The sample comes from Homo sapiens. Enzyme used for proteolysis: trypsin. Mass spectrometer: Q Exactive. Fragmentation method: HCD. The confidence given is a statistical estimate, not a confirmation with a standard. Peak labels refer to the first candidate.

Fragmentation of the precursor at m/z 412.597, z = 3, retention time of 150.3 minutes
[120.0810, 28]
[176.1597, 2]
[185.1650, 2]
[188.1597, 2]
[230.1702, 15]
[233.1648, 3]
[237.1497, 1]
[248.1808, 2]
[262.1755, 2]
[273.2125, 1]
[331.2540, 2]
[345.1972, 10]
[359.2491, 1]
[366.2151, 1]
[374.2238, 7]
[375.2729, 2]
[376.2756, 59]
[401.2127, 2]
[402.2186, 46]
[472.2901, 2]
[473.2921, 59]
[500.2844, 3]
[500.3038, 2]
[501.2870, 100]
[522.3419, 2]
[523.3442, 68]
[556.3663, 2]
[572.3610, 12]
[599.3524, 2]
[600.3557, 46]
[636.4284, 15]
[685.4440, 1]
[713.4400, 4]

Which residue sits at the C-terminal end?
Residue: lysine (K).

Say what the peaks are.
120.08 immonium F; 230.17 intact tag; 262.18 y(2)++; 345.20 b(1); 359.25 y(1)-NH3; 374.22 a(2); 376.28 y(1); 402.22 b(2); 473.29 a(3); 501.29 b(3); 523.34 y(2); 572.36 a(4); 600.36 b(4); 636.43 y(3); 685.44 a(5); 713.44 b(5)

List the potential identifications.
[TMT6plex]-DGVVLFK[TMT6plex] (very high)

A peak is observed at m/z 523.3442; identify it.
The peak at m/z 523.3442 comes from y(2), that is, the last 2 residues (FK), charge 1+.

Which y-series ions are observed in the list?
y1, y2 and y3.

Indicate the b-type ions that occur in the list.
b1, b2, b3, b4 and b5.

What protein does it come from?
Protein disulfide-isomerase (P4HB, P07237), residues 201 to 207.